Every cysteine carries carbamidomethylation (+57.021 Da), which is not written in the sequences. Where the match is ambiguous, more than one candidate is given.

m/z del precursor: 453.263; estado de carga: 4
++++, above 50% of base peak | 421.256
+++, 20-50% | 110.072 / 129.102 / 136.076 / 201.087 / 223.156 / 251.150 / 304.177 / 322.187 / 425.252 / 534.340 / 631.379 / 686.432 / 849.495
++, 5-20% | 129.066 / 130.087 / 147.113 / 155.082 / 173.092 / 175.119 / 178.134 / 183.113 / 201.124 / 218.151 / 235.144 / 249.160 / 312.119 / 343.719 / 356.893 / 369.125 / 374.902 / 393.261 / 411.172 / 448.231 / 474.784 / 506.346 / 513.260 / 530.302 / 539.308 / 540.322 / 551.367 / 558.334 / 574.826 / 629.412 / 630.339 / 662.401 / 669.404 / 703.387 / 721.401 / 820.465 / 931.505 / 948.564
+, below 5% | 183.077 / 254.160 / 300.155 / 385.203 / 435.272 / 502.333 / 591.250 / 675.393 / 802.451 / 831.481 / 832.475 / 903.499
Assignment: HIAVLQAEVYGARLAAK (confidence 99%)
Matched intensity: 77%
Backbone bonds with an ion: 13 of 16
Residues the ladder does not order: A12-A15
Peak annotations:
110.072 → imm. H
129.066 → internal GA
129.102 → y1-H2O
130.087 → y1-NH3
136.076 → imm. Y
147.113 → y1
173.092 → internal AE-CO
183.077 → internal AE-H2O
201.087 → internal AE
201.124 → y2-NH3
218.151 → y2
223.156 → a2
251.150 → b2
300.155 → internal AEV
304.177 → b3-H2O
322.187 → b3
343.719 → y7^2
393.261 → a4
421.256 → b4
425.252 → y8^2
448.231 → internal YGAR
474.784 → y9^2
506.346 → a5
530.302 → y10-H2O^2
534.340 → b5
539.308 → y10^2
558.334 → y16^3
574.826 → y11^2
629.412 → y6
630.339 → y12-NH3^2
662.401 → b6
669.404 → y7-NH3
686.432 → y7
832.475 → b16^2
849.495 → y8
948.564 → y9

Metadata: Source species: Homo sapiens. The peptides result from digestion with trypsin. MS/MS fragmentation: HCD.